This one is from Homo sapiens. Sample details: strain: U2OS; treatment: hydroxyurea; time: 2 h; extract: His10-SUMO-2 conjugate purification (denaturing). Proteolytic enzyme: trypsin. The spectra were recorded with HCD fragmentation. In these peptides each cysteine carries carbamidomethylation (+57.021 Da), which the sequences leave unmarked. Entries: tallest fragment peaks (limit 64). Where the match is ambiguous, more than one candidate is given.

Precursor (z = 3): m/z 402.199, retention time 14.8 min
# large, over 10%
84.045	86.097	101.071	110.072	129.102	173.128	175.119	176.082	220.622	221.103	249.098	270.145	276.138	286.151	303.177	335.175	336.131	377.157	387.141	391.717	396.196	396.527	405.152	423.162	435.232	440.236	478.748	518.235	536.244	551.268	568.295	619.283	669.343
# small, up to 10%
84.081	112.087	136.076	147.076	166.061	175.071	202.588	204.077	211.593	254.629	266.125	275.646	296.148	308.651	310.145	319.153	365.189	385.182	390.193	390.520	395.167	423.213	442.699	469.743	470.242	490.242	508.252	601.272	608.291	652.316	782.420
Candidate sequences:
- [-17.0265]-QHSSLTQHQR (very high, 99%)
Mods: cyclisation to pyroglutamate on the N-terminus
Cleavages seen: 9 of 9
Precursor neutral mass: 1203.575 Da
Order taken from the database: none
Fragment matches: 84.045 [a1], 86.097 [immonium L/I], 101.071 [immonium Q], 110.072 [immonium H], 112.087 [immonium R-NH3], 147.076 [SS-CO internal], 175.071 [SS internal], 175.119 [y1], 220.622 [y3++], 221.103 [a2], 249.098 [b2], 266.125 [QH internal], 276.138 [y4-NH3++], 286.151 [y2-NH3], 303.177 [y2], 310.145 [b6-H2O++], 319.153 [b6++], 335.175 [y5++], 336.131 [b3], 365.189 [y9+++], 391.717 [y6++], 395.167 [a4], 396.196 [prec-H2O+++], 396.527 [prec-NH3+++], 405.152 [b4-H2O], 423.162 [b4], 423.213 [y3-NH3], 435.232 [y7++], 440.236 [y3], 442.699 [b8-H2O++], 469.743 [y8-H2O++], 470.242 [y8-H2O++ 13C], 478.748 [y8++], 508.252 [a5], 518.235 [b5-H2O], 536.244 [b5], 551.268 [y4-NH3], 568.295 [y4], 619.283 [b6-H2O], 652.316 [y5-NH3], 669.343 [y5], 782.420 [y6]